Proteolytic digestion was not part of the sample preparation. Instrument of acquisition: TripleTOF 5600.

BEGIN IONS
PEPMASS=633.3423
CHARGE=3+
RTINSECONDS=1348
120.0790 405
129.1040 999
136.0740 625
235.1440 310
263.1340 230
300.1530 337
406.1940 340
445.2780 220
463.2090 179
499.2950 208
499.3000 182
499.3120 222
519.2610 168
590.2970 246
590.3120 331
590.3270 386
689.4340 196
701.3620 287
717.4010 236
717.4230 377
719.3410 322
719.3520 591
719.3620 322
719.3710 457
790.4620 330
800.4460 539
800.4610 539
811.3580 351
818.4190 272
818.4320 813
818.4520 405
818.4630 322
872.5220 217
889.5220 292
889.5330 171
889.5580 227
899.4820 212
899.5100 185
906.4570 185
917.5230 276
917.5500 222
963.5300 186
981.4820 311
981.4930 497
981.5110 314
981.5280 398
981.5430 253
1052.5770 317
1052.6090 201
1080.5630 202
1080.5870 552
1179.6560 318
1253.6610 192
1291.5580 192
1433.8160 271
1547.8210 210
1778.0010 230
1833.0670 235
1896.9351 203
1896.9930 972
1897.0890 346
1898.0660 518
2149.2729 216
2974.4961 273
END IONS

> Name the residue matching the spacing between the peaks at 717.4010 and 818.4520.
The separation is 101.0510, consistent with threonine (T) at residue mass 101.0477.

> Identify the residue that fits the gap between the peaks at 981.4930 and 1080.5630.
The two peaks differ by 99.0700; this matches valine (V), residue mass 99.0684.

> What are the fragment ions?
406.1940 (y4), 590.3120 (y6 +AI), 719.3620 (y7 +E), 818.4190 (y8 +V), 981.4930 (y9 +Y), 1080.5630 (y10 +V), 499.3000 (b4), 717.4010 (b6 +FA), 818.4520 (b7 +T), 917.5230 (b8 +V), 1080.5870 (b9 +Y), 1179.6560 (b10 +V), 590.3270 (b10^2), 120.0790 (b2-NH3^2), 800.4460 (b7-H2O), 899.5100 (b8-H2O), 790.4620 (a7), 889.5220 (a8), 1052.5770 (a9), 300.1530 (internal-VEA), 136.0740 (immonium Y)

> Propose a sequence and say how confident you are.
RVKDFATVYVEAIKDSG
Confidence: 0.99

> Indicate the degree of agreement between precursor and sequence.
m/z calculated: 633.3388. Resulting error: +5.5 ppm.

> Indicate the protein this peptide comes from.
Apolipoprotein A-I (APOA1, P15497, Bos taurus), residues 33 to 49.

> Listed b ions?
b4, b6, b7, b8, b9 and b10.

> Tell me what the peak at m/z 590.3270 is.
m/z: 590.3270 | Ion: b10^2 | Description: the first 10 residues (RVKDFATVYV), charge 2+